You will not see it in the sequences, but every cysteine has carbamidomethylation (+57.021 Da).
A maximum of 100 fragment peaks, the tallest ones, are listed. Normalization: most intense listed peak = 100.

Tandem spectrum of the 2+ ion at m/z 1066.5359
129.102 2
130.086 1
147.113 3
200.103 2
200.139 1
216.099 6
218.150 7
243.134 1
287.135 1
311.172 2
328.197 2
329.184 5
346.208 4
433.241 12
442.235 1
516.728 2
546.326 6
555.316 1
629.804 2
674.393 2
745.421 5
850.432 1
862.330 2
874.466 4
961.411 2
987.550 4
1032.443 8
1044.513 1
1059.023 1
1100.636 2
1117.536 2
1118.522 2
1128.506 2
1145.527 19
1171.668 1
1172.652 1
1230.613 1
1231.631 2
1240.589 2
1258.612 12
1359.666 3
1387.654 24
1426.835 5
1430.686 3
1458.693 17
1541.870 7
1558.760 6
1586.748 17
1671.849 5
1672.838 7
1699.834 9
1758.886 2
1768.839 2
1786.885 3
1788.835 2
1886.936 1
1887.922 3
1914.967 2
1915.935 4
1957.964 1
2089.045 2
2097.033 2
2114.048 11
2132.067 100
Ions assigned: 147.11 = y1 | 218.15 = y2 | 346.21 = y3 | 433.24 = y4 | 546.33 = y5 | 674.39 = y6 | 745.42 = y7 | 874.47 = y8 | 987.55 = y9 | 1100.64 = y10 | 1171.67 = y11 | 1426.84 = y13 | 1541.87 = y14 | 216.10 = b2 | 862.33 = b7 | 961.41 = b8 | 1032.44 = b9 | 516.73 = b9 2+ | 1145.53 = b10 | 1258.61 = b11 | 629.80 = b11 2+ | 1387.65 = b12 | 1458.69 = b13 | 1586.75 = b14 | 1699.83 = b15 | 1786.89 = b16 | 129.10 = y1-H2O | 130.09 = y1-NH3 | 200.14 = y2-H2O | 328.20 = y3-H2O | 329.18 = y3-NH3 | 1128.51 = b10-NH3 | 1240.59 = b11-H2O | 1768.84 = b16-H2O | 1117.54 = a10 | 1230.61 = a11 | 1359.67 = a12 | 1558.76 = a14 | 1671.85 = a15 | 2132.07 = prec | 200.10 = int AQ | 243.13 = int LE | 287.14 = int SQA
Interpretation: TNMEDDRVAILEAQLSQAK (firm, 99%)
Mods: none; Chemical formula: C88H150N26O33S; Calculated monoisotopic mass: 2131.0579 Da; Error: -0.3 ppm; Bonds covered: 15 of 18; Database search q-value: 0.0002; Precursor neutral mass: 2131.057 Da

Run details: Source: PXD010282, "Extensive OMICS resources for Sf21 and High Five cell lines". The study covers Spodoptera frugiperda and Trichoplusia ni. Sample conditions: strain: High Five; material: cells; extract: tryptic peptides, high pH reversed-phase prefractionated; method: MaxQuant Andromeda peak list, HCD FTMS. Protease used: trypsin. Peaks come from MaxQuant's processed lists, in which most multiply charged fragments are given as 1+.